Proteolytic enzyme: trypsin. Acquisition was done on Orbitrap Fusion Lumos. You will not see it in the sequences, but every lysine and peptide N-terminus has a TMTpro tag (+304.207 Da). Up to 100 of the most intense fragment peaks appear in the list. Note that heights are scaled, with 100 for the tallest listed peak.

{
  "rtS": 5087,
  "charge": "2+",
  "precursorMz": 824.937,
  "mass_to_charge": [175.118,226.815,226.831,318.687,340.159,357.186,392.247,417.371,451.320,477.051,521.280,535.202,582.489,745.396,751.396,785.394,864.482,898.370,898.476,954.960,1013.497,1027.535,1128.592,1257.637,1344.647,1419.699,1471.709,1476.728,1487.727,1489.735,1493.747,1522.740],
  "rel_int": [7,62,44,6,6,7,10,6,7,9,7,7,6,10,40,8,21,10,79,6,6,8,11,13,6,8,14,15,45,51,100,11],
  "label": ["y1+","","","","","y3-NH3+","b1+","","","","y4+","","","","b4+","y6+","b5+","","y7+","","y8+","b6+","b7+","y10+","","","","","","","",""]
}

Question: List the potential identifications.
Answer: SLMDLYTFAQR
Confidence: 0.99